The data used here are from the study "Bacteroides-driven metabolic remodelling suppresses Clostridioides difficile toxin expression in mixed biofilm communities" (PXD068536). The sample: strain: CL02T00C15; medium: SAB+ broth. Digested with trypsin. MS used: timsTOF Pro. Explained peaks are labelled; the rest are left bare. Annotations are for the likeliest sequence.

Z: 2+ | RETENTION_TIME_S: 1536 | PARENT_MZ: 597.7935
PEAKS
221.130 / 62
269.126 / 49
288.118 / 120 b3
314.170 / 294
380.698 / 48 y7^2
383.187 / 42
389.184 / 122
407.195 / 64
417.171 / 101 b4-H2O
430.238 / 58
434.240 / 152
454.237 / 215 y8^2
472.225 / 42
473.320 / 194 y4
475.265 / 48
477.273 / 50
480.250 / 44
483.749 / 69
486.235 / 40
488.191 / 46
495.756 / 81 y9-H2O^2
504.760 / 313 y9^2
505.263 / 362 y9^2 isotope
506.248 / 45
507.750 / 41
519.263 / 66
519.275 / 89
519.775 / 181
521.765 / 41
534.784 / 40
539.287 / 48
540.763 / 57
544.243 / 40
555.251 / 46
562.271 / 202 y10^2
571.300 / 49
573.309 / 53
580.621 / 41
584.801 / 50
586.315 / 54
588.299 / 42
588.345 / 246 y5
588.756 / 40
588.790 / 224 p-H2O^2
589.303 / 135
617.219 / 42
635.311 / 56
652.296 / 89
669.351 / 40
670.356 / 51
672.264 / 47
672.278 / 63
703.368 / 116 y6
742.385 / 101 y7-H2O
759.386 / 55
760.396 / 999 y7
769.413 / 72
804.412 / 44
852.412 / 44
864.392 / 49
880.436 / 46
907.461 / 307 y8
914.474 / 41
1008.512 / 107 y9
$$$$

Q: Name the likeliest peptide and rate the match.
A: {"ADTFGDDGLKR": "99%"}

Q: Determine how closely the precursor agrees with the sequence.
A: The deviation from the calculated m/z of 597.7911 is +4.0 ppm.

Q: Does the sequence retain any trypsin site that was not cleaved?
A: missed=1; after K10.

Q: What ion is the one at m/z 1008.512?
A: m/z 1008.512 is y9: the last 9 residues (TFGDDGLKR), charge 1+.

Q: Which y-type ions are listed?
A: y4, y5, y6, y7, y8, y9 and y10.